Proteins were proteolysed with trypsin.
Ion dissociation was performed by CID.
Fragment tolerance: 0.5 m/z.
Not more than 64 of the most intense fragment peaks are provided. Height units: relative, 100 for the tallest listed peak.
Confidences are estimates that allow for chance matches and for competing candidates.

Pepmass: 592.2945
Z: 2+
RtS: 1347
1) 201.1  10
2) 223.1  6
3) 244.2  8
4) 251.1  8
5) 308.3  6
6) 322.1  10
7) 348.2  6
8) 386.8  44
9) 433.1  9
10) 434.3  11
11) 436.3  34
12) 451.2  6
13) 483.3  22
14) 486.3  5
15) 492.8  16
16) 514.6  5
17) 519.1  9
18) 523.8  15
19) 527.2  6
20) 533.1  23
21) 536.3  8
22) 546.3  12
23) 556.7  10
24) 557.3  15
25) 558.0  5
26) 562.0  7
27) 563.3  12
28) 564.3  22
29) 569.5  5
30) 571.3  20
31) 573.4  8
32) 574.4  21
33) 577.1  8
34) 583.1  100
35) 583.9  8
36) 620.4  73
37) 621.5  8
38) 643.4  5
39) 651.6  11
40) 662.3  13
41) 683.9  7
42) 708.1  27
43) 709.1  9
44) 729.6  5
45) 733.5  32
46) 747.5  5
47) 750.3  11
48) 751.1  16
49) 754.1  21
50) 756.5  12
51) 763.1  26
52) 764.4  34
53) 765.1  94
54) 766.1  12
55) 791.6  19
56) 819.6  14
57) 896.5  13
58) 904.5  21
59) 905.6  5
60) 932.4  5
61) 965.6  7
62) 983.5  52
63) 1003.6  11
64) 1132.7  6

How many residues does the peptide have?
11 amino acid residues.

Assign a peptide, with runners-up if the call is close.
1) AESYLGETVSK | secure

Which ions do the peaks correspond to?
precursor-18(2+) at 583.1; y6 at 620.4; y9 at 983.5; y7 at 733.5; b5 at 564.3; y8 at 896.5; y5 at 563.3; b5-18 or y5-17 at 546.3; b7 at 750.3; y4 at 434.3; b2 at 201.1; a5 at 536.3; y6+i at 621.5; y9-18 at 965.6; b4 at 451.2; b9-18 at 932.4

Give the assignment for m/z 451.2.
The m/z 451.2 peak is b4, meaning the first 4 residues (AESY), charge 1+.

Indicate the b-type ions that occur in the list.
b2, b4, b5 and b7.

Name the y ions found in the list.
y4, y5, y6, y7, y8 and y9.